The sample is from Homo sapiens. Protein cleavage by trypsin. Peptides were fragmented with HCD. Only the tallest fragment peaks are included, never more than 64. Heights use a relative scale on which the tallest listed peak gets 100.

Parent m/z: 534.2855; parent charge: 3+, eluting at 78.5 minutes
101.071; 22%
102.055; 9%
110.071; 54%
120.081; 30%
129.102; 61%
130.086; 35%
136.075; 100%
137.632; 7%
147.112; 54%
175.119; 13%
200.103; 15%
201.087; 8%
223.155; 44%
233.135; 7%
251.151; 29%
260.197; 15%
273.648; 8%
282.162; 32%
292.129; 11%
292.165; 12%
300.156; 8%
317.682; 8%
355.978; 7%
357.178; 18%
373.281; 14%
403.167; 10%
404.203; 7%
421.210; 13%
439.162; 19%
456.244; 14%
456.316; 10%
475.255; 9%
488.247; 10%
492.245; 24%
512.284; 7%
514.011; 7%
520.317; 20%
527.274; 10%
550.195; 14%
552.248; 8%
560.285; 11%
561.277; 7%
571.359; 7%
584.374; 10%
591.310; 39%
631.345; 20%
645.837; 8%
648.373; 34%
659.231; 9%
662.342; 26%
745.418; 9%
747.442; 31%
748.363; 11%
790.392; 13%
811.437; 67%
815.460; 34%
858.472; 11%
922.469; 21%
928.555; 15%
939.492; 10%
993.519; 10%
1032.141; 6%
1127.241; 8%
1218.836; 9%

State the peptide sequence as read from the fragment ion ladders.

Precursor at m/z 534.2855 and 3+, hence neutral mass 1599.835 Da.

y ions in order from the C-terminus, measured from water plus a proton (19.018):
y1 147.112: +128.094 = K
y2 260.197: +113.085 = L/I
y3 373.281: +113.084 = L/I
y4 520.317: +147.036 = M(+15.99)
y5 648.373: +128.056 = Q
y6 811.437: +163.064 = Y
y7 939.492: +128.055 = Q
Whole peptide (MH+) minus the last y ion: 661.35 = an unassigned stretch

From the N-terminus, the b series, with one proton (1.007) as its origin:
b2 292.165: +291.158 = possibly K + Y
b3 421.210: +129.045 = E
b4 492.245: +71.035 = A
b5 591.310: +99.065 = V
b6 662.342: +71.032 = A

What the steps support is [291.158]EAVAQYQM[+15.9949]LLK; they leave the rest open. L stands for leucine or isoleucine, which have the same mass.

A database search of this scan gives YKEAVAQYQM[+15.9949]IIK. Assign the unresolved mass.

291.158 Da is YK, whose residues add up to 291.158.
Its calculated mass is 1599.833 Da, and the precursor gives 1599.835.

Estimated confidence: very high, 99%
Explained peaks:
101.071: immonium Q
102.055: immonium E
129.102: y1-H2O
130.086: y1-NH3
136.075: immonium Y
147.112: y1
200.103: int. AQ
201.087: int. EA
260.197: y2
292.129: int. QY
292.165: b2
300.156: int. EAV
373.281: y3
421.210: b3
439.162: int. YQM[+15.9949]
456.316: y4-CH4SO
492.245: b4
520.317: y4
552.248: int. YQM[+15.9949]I
584.374: y5-CH4SO
591.310: b5
631.345: y5-NH3
648.373: y5
662.342: b6
747.442: y6-CH4SO
811.437: y6
922.469: y7-NH3
939.492: y7
993.519: y8-NH3